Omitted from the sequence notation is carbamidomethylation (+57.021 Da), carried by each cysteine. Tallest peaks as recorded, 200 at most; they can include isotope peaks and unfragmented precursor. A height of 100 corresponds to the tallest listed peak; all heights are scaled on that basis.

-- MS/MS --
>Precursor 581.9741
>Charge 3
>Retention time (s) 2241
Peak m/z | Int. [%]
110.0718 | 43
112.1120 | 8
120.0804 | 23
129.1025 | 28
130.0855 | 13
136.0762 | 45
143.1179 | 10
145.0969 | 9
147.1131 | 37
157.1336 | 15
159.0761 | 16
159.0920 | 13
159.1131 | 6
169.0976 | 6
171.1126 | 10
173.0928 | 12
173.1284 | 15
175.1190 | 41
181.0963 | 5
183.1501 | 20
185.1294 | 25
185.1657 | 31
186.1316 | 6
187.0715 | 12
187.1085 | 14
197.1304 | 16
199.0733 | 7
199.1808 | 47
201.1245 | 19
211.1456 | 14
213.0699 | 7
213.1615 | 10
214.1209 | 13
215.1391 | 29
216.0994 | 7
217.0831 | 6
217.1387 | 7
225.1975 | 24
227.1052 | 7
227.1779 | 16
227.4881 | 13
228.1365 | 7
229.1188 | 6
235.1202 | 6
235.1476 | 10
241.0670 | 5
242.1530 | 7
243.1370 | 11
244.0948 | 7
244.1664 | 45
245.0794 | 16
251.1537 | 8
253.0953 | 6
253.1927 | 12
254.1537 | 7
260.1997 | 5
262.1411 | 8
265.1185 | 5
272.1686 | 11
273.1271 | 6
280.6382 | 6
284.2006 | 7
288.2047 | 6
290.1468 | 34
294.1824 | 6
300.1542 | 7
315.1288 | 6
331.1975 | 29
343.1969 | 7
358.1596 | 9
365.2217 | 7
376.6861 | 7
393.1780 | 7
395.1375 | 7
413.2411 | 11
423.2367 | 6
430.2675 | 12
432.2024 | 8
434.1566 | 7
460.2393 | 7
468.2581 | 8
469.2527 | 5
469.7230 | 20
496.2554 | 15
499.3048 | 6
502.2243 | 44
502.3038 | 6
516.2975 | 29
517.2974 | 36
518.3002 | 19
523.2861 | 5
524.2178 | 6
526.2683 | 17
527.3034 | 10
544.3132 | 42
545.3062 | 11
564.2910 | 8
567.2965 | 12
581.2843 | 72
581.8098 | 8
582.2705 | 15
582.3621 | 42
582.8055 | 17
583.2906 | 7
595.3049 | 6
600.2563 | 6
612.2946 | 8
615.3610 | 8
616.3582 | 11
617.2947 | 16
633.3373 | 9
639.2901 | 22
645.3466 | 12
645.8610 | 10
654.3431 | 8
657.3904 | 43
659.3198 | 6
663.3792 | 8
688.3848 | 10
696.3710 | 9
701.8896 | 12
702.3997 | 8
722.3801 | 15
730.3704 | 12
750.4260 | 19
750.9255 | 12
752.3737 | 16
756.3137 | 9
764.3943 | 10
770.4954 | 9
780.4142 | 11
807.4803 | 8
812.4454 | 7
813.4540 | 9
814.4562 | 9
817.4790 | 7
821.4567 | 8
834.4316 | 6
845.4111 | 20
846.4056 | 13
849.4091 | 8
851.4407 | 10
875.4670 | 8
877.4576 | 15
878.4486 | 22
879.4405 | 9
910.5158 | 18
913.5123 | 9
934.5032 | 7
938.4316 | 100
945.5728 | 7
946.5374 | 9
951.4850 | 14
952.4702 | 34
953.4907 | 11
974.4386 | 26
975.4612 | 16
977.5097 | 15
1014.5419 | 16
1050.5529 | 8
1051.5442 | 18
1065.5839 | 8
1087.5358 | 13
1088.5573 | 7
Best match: KSSEQGLDELINVSPK
Estimated probability: 0.99
Mods: none | Monoisotopic mass: 1742.9050 Da | Precursor error: -2.6 ppm | Matched intensity: 16% | Source protein: Sciellin (SCEL, A0A3Q1LGF4) | Location: 462-477 | Organism: Bos taurus | Observed mass: 1742.900 Da | Order not fixed by the main ion series: K1-E4
Interpreted peaks:
  244.1664 y2+
  657.3904 y6+
  544.3132 y5+
  147.1131 y1+
  331.1975 y3+
  129.1025 y1-H2O+
  974.4386 b9+
  845.4111 b8+
  617.2947 b6+
  1014.5419 y9+
  1087.5358 b10+
  130.0855 y1-NH3+
  430.2675 y4+
  730.3704 b7+
  413.2411 y4-NH3+
  432.2024 b4+
  600.2563 b6-NH3+
  280.6382 b5++

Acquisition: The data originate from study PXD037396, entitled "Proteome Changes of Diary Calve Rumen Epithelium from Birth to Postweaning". Source species: Bos taurus. Conditions of this sample: strain: Holstein; material: rumen epithelium. Proteins were proteolysed with trypsin. Note that the data were acquired on Q Exactive HF with HCD fragmentation.